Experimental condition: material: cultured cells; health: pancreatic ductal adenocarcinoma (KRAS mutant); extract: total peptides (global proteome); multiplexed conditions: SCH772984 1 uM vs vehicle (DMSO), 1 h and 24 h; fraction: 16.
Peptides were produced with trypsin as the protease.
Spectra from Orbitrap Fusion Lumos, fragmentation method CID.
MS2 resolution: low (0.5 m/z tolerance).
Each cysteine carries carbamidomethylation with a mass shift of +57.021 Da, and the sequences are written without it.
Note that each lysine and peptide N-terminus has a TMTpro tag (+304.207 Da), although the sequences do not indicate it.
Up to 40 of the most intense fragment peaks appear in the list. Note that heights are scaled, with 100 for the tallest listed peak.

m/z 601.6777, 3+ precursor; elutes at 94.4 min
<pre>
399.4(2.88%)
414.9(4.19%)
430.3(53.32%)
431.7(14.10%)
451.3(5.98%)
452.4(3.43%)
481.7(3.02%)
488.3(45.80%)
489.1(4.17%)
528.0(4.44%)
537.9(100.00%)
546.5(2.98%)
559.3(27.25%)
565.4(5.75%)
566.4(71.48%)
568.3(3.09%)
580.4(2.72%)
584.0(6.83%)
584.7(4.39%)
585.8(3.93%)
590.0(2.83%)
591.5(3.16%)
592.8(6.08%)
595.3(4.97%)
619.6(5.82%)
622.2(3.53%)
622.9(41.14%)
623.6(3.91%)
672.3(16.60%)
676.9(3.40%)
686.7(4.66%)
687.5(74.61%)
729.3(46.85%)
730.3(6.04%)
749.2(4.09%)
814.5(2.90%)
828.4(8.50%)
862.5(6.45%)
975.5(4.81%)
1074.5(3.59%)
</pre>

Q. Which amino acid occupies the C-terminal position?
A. R, arginine.

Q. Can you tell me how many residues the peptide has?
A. 14 residues.

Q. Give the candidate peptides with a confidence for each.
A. DTEVLLVGLEPGTR (99%)

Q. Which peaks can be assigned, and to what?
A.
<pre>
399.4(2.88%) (?)
414.9(4.19%) (y8++)
430.3(53.32%) (y4)
431.7(14.10%) (b5++)
451.3(5.98%) (?)
452.4(3.43%) (?)
481.7(3.02%) (?)
488.3(45.80%) (b6++)
489.1(4.17%) (?)
528.0(4.44%) (?)
537.9(100.00%) (b7++)
546.5(2.98%) (?)
559.3(27.25%) (y5)
565.4(5.75%) (?)
566.4(71.48%) (b8++)
568.3(3.09%) (?)
580.4(2.72%) (?)
584.0(6.83%) (?)
584.7(4.39%) (?)
585.8(3.93%) (?)
590.0(2.83%) (?)
591.5(3.16%) (?)
592.8(6.08%) (?)
595.3(4.97%) (?)
619.6(5.82%) (?)
622.2(3.53%) (a3)
622.9(41.14%) (b9++)
623.6(3.91%) (?)
672.3(16.60%) (y6)
676.9(3.40%) (?)
686.7(4.66%) (?)
687.5(74.61%) (b10++)
729.3(46.85%) (y7)
730.3(6.04%) (y7 13C)
749.2(4.09%) (?)
814.5(2.90%) (?)
828.4(8.50%) (y8)
862.5(6.45%) (b5)
975.5(4.81%) (b6)
1074.5(3.59%) (?)
</pre>